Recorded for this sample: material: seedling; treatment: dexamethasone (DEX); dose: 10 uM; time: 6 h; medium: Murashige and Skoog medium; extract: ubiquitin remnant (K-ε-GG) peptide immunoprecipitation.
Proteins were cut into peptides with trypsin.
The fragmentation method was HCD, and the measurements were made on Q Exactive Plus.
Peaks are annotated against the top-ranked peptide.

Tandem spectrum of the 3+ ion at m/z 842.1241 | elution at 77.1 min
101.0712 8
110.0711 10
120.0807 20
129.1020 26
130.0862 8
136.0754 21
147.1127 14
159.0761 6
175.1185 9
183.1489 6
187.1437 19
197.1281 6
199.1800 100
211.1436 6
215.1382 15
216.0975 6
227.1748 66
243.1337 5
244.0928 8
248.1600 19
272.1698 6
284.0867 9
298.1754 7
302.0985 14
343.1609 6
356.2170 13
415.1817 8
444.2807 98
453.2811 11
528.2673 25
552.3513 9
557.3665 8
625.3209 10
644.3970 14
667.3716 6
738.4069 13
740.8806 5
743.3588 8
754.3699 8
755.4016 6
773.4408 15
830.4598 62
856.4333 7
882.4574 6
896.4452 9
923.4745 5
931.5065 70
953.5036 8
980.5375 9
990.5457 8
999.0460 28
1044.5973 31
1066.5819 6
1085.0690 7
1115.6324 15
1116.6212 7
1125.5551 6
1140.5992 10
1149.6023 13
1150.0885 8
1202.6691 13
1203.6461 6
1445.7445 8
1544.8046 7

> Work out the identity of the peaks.
147.1127: y1; 248.1600: y2; 444.2807: y4; 557.3665: y5; 644.3970: y6; 773.4408: y7; 830.4598: y8; 931.5065: y9; 1044.5973: y10; 1115.6324: y11; 1202.6691: y12; 1445.7445: y14; 1544.8046: y15; 999.0460: y18(2+); 1085.0690: y20(2+); 1149.6023: y21(2+); 227.1748: b2; 356.2170: b3; 528.2673: b5; 625.3209: b6; 738.4069: b7; 980.5375: b8; 740.8806: b13(2+); 129.1020: y1-H2O; 130.0862: y1-NH3; 990.5457: y18-NH3(2+); 1140.5992: y21-H2O(2+); 199.1800: a2; 159.0761: int. SA; 183.1489: int. PL-CO; 187.1437: int. LT-CO; 197.1281: int. PV; 211.1436: int. PL; 215.1382: int. LT; 216.0975: int. QS; 243.1337: int. LE; 244.0928: int. DQ; 284.0867: int. EGD-H2O; 298.1754: int. SLP; 302.0985: int. EGD; 343.1609: int. VDQ; 415.1817: int. LEGD; 453.2811: int. PLK[GG]; 552.3513: int. PLK[GG]V; 667.3716: int. PLK[GG]VD; 101.0712: imm(Q)

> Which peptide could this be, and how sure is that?
* LLEGDPLK[GG]VDQSALTGESLPVTK - very strong

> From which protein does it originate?
ATPase 2, plasma membrane-type (AHA2, P19456), residues 168 to 190; number of other genes with the same peptide: 4.

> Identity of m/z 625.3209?
The ion b6 gives the peak at m/z 625.3209; it corresponds to the first 6 residues (LLEGDP), charge 1+.

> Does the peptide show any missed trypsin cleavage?
There are none.